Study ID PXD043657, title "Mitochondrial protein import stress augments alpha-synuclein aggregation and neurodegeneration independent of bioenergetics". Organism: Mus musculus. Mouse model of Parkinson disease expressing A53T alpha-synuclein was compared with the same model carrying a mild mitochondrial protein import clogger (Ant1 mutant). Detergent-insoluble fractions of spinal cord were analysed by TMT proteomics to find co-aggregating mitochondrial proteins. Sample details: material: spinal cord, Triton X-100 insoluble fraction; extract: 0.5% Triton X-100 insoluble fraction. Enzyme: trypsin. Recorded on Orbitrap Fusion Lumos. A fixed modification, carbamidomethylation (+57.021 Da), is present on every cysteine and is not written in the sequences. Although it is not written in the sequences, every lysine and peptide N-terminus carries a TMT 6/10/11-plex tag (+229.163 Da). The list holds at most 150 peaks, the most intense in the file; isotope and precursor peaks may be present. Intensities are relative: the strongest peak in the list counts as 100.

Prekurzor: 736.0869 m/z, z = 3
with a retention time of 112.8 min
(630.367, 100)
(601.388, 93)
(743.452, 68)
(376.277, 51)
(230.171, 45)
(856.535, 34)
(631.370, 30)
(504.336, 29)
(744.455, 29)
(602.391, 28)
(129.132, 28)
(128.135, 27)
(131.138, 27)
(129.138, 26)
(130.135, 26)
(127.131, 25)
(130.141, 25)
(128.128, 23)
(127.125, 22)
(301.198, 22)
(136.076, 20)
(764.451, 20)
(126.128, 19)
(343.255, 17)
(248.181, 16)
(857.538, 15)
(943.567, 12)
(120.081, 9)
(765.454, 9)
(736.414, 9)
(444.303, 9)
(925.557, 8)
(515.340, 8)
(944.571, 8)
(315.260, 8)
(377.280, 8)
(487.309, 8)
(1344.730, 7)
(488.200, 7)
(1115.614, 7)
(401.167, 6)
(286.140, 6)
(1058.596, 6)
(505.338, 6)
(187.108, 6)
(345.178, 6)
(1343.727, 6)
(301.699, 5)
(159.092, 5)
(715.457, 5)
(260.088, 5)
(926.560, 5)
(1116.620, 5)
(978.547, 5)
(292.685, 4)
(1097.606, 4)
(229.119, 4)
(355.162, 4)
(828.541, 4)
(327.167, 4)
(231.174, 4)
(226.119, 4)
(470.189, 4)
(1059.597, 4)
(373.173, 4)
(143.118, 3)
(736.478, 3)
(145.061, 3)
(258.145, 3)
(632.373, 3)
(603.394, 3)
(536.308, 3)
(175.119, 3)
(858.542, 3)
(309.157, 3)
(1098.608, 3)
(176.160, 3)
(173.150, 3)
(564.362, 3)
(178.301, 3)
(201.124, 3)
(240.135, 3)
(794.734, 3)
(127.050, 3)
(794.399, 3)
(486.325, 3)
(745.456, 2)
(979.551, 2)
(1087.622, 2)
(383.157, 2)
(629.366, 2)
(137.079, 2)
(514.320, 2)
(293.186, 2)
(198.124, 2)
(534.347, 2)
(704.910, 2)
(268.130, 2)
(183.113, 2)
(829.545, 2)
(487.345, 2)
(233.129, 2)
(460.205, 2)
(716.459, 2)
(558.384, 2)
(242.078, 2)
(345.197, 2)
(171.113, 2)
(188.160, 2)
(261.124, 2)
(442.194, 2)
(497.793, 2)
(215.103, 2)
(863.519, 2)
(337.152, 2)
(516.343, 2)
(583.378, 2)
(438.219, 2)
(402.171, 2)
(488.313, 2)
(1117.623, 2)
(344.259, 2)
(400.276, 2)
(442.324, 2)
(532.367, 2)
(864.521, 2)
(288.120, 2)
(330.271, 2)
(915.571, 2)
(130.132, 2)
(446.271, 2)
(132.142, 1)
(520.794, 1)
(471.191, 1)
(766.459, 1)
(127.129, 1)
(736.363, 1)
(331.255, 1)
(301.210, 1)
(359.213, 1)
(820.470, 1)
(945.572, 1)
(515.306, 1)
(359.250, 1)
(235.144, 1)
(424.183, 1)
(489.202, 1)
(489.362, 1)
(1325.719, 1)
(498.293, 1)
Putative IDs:
1. ITADLLSN[Deamidated]GIDVYPQK (prob. 99%)
Mods: deamidation on N8
Chemical formula: C94[13C]8H166N20[15N]2O31
Calculated monoisotopic mass: 2205.2298 Da
Precursor mass error: +4.1 ppm
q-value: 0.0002
From protein: Septin-9 (Septin9, Q80UG5)
Marked peaks: {"126.128": "reporter", "127.125": "reporter", "127.129": "reporter", "127.131": "reporter", "128.128": "reporter", "128.135": "reporter", "129.132": "reporter", "129.138": "reporter", "130.132": "reporter", "130.135": "reporter", "130.141": "reporter", "131.138": "reporter", "132.142": "reporter 13C", "136.076": "Imm-Y", "137.079": "Imm-Y 13C", "143.118": "internal GI-CO", "171.113": "internal GI", "183.113": "internal LS-H2O", "187.108": "internal DV-CO", "198.124": "internal PQ-CO", "201.124": "internal LS", "215.103": "internal DV", "226.119": "internal PQ", "229.119": "internal DL", "230.171": "tag ion", "231.174": "tag ion 13C", "233.129": "internal YP-CO", "242.078": "internal SN[Deamidated]G-H2O", "260.088": "internal SN[Deamidated]G", "261.124": "internal YP", "286.140": "internal N[Deamidated]GI", "288.120": "internal TAD", "292.685": "y3-NH3^2+", "293.186": "y3-NH3^2+ 13C", "301.198": "y3^2+", "301.699": "y3^2+ 13C", "315.260": "a1", "343.255": "b1", "344.259": "b1 13C", "359.250": "y1-NH3", "373.173": "internal LSN[Deamidated]G", "376.277": "y1", "377.280": "y1 13C", "401.167": "internal N[Deamidated]GID", "402.171": "internal N[Deamidated]GID 13C", "444.303": "b2", "486.325": "y2-H2O", "487.309": "y2-NH3", "487.345": "a3", "488.313": "y2-NH3 13C", "504.336": "y2", "505.338": "y2 13C", "515.340": "b3", "516.343": "b3 13C", "583.378": "y3-H2O", "601.388": "y3", "602.391": "y3 13C", "603.394": "y3 13C2", "630.367": "b4", "631.370": "b4 13C", "632.373": "b4 13C2", "715.457": "a5", "716.459": "a5 13C", "743.452": "b5", "744.455": "b5 13C", "745.456": "b5 13C2", "764.451": "y4", "765.454": "y4 13C", "766.459": "y4 13C2", "828.541": "a6", "829.545": "a6 13C", "856.535": "b6", "857.538": "b6 13C", "858.542": "b6 13C2", "863.519": "y5", "864.521": "y5 13C", "915.571": "a7", "925.557": "b7-H2O", "926.560": "b7-H2O 13C", "943.567": "b7", "944.571": "b7 13C", "945.572": "b7 13C2", "978.547": "y6", "979.551": "y6 13C", "1058.596": "b8", "1059.597": "b8 13C", "1087.622": "a9", "1097.606": "b9-H2O", "1098.608": "b9-H2O 13C", "1115.614": "b9", "1116.620": "b9 13C", "1117.623": "b9 13C2", "1325.719": "b11-H2O", "1343.727": "b11", "1344.730": "b11 13C"}